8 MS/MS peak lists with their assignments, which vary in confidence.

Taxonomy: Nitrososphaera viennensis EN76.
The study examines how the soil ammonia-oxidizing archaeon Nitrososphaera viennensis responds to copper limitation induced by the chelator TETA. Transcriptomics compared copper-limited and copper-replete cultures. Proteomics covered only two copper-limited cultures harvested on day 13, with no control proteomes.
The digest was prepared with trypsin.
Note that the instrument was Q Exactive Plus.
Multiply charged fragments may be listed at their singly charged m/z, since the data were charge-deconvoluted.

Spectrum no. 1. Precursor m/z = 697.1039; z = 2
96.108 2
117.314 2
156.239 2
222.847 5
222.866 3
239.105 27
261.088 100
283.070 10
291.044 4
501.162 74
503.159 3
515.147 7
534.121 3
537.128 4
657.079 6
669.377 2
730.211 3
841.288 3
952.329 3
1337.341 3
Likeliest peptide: unknown

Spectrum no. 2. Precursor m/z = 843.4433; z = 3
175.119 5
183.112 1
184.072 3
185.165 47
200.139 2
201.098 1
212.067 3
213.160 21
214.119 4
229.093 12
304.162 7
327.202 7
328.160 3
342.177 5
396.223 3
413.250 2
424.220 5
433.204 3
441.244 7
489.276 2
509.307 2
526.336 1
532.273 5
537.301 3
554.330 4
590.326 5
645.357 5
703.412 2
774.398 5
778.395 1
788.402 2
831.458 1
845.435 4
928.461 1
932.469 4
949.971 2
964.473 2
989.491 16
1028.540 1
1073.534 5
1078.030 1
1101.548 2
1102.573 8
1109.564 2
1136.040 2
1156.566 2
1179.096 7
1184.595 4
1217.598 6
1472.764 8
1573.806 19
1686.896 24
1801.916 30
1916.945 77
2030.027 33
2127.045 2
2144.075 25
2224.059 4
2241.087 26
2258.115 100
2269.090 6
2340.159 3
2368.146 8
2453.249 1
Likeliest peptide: not identified

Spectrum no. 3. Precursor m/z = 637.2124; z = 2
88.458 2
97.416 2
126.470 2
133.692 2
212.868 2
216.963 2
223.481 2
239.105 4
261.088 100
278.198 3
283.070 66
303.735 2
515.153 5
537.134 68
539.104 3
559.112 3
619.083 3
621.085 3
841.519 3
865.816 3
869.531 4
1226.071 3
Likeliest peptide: unassigned

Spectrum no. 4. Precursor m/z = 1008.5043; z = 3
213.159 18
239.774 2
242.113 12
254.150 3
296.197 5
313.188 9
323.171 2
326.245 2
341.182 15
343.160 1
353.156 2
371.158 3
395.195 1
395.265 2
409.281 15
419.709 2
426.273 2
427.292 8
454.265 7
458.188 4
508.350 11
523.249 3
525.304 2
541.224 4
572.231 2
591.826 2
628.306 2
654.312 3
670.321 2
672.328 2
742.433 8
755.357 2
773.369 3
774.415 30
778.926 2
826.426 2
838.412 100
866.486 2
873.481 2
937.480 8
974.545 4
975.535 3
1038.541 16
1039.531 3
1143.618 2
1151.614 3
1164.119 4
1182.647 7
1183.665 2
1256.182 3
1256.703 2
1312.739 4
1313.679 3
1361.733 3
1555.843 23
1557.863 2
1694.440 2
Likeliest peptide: no reliable match

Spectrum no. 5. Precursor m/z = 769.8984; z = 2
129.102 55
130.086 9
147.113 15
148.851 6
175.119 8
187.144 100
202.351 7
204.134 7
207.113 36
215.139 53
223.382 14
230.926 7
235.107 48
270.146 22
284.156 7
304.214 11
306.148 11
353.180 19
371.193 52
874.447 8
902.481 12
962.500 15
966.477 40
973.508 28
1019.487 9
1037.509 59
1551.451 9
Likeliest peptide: unidentified

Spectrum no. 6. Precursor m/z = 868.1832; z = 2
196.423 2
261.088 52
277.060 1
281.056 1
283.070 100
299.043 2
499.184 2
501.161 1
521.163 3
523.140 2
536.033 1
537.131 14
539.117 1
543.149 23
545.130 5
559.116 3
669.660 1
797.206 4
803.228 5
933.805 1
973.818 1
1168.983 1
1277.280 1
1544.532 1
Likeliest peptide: unidentified

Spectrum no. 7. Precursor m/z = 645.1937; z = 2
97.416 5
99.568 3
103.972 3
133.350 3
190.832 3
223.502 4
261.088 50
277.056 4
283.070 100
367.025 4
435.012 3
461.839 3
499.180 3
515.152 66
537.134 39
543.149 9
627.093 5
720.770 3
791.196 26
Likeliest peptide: not identified

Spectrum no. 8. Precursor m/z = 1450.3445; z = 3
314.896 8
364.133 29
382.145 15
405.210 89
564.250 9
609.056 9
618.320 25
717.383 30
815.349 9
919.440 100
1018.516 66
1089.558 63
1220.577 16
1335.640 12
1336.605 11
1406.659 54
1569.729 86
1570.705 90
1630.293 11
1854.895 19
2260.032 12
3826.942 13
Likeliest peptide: unidentified